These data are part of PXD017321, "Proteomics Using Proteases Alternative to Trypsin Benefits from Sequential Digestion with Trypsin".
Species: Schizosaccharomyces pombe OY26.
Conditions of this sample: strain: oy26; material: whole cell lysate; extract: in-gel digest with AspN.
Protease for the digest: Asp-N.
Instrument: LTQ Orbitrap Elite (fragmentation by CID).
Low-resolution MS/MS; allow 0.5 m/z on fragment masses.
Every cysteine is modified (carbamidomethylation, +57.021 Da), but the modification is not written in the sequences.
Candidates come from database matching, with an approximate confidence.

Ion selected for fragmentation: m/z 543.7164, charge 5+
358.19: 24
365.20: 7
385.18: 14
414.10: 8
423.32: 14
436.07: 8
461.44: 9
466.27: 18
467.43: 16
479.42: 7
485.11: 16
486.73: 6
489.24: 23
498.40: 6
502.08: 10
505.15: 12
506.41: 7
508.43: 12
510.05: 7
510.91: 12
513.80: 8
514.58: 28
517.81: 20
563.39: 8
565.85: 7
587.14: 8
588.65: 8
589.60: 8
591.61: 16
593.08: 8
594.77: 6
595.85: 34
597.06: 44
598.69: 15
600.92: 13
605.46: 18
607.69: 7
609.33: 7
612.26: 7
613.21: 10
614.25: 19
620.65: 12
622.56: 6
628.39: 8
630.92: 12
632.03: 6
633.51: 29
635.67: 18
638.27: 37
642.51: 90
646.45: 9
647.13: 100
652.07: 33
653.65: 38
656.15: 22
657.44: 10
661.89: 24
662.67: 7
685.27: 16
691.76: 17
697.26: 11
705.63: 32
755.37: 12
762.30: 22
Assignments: 563.39 = y4 | 597.06 = y9(2+) | 653.65 = y10(2+) +L | 656.15 = b12(2+) | 705.63 = b13(2+) +V | 762.30 = b14(2+) +L
Leading candidate: ANLRTQKRLAASVLKCGKRKVWM
Certainty: 0.90
Also possible: none close
Theoretical neutral mass: 2713.5472 Da
Precursor mass error: -0.6 ppm
Intensity explained: 15%
Bonds covered: 4 of 22
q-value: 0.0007
Observed mass: 2713.546 Da
Residues whose order the peaks leave open: A1-S12, K15-R19, K20-M23